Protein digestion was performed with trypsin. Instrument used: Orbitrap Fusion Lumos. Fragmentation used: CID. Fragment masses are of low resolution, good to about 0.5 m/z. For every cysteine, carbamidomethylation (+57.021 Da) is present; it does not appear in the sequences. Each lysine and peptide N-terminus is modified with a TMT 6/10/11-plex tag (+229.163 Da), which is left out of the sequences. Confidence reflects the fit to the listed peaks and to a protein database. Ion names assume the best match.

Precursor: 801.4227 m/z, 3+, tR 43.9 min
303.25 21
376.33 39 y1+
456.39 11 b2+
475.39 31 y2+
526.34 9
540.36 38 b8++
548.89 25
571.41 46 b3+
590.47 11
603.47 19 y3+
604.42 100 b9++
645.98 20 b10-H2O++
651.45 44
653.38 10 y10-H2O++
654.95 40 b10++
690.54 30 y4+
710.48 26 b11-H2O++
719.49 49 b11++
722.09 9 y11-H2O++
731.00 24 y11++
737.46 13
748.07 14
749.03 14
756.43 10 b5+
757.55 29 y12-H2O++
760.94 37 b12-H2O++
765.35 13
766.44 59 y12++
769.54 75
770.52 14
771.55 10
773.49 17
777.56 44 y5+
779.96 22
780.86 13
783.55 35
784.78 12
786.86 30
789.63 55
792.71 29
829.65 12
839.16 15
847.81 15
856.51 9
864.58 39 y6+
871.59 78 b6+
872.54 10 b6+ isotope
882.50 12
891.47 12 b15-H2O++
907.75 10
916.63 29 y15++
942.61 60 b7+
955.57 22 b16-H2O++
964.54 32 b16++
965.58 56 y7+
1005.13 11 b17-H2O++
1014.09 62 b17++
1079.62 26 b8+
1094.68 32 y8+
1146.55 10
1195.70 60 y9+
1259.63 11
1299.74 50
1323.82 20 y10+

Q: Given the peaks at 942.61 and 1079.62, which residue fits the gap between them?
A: The observed gap, 137.01, agrees with the residue mass of histidine (H), 137.06.

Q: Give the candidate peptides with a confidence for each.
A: ILDANDAHQTETSSSQVK
How sure: firm, 99%

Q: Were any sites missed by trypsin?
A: None.